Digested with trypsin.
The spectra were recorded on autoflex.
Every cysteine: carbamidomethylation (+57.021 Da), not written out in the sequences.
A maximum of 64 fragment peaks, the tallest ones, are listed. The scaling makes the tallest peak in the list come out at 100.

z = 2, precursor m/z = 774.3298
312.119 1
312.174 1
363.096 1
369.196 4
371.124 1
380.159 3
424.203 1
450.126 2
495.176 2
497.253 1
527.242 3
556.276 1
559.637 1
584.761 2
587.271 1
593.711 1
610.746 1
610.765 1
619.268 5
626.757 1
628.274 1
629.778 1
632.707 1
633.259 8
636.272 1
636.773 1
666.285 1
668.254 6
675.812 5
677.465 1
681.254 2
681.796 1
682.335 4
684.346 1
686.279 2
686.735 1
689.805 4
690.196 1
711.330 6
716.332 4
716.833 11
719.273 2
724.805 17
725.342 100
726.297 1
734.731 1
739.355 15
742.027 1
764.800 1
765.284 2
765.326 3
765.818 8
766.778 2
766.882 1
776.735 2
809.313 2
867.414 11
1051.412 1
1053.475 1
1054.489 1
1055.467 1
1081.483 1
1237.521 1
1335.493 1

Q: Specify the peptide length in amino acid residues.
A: Length: 14 residues.

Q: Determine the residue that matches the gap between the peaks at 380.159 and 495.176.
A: Here the gap is 115.017, a match for aspartate (D) with its residue mass of 115.027.

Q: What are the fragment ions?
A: y2 (312.174), y3 (369.196), b3 (380.159), b4 (495.176), y4 (497.253), y10^2 (527.242), y11^2 (584.761), y12-H3PO4^2 (619.268), y12^2 (668.254), y13-H3PO4^2 (675.812), b6 (681.254), y6 (682.335), b7-H3PO4 (711.330), y13^2 (724.805), precursor-H3PO4^2 (725.342), y7 (739.355), precursor-H2O^2 (765.326), precursor-NH3^2 (765.818), b7 (809.313), y8 (867.414), b10 (1051.412), y10 (1053.475), b11-H3PO4 (1081.483), y12-H3PO4 (1237.521), y12 (1335.493)

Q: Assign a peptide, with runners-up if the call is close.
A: VIS(+79.97)DGEQGGQQGHR (confidence 99%)